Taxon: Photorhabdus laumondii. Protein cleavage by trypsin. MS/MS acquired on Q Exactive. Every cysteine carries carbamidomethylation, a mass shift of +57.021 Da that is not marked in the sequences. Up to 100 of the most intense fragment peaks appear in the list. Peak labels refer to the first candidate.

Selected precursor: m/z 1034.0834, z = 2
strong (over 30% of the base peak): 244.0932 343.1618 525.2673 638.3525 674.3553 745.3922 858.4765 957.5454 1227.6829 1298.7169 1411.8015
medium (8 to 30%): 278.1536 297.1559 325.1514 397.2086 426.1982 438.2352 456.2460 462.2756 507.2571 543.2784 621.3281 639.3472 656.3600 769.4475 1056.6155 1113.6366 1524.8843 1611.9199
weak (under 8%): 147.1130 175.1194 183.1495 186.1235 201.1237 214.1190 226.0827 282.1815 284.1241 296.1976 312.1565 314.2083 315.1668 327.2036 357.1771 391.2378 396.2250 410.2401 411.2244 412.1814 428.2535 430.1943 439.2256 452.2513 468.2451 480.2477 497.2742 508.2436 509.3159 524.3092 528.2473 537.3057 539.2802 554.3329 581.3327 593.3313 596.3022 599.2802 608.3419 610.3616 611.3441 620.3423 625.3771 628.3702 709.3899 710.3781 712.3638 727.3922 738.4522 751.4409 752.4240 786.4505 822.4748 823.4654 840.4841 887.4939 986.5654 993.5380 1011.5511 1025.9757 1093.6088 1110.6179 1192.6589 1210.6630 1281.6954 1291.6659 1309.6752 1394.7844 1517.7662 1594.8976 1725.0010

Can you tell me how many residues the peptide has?
20 amino acid residues.

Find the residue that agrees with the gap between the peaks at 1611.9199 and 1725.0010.
The residue matching the gap of 113.0811 is leucine or isoleucine (L/I), residue mass 113.0841.

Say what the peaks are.
147.1130,y1 +K
278.1536,y2 +M
391.2378,y3 +L
462.2756,y4 +A
674.3553,y6 +PD
745.3922,y7 +A
858.4765,y8 +L
957.5454,y9 +V
1056.6155,y10 +V
1113.6366,y11 +G
1227.6829,y12 +N
1298.7169,y13 +A
1411.8015,y14 +I
1524.8843,y15 +I
1611.9199,y16 +S
1725.0010,y17 +I
244.0932,b2 +EN
343.1618,b3 +V
456.2460,b4 +I
543.2784,b5 +S
656.3600,b6 +I
769.4475,b7 +I
840.4841,b8 +A
1011.5511,b10 +NG
1110.6179,b11 +V
1210.6630,y12-NH3
1281.6954,y13-NH3
1394.7844,y14-NH3
1594.8976,y16-NH3
226.0827,b2-H2O
325.1514,b3-H2O
438.2352,b4-H2O
525.2673,b5-H2O
638.3525,b6-H2O
751.4409,b7-H2O
752.4240,b7-NH3
822.4748,b8-H2O
823.4654,b8-NH3
993.5380,b10-H2O
1192.6589,b12-NH3
315.1668,a3
428.2535,a4
628.3702,a6
186.1235,internal-NV-CO
201.1237,internal-IS
214.1190,internal-NV
282.1815,internal-LAP
284.1241,internal-APD
296.1976,internal-ISI-H2O
314.2083,internal-ISI
327.2036,internal-NVI
397.2086,internal-LAPD
528.2473,internal-PDALM
639.3472,b6-H2O isotope

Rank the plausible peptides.
ENVISIIANGVVLAPDALMK
Match confidence: 99%

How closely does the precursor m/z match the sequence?
The expected m/z is 1034.0796, making the error +3.7 ppm.

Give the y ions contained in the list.
y1, y2, y3, y4, y6, y7, y8, y9, y10, y11, y12, y13, y14, y15, y16 and y17.

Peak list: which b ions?
b2, b3, b4, b5, b6, b7, b8, b10 and b11.

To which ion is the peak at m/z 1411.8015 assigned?
At m/z 1411.8015: y14, corresponding to the last 14 residues (IANGVVLAPDALMK), charge 1+.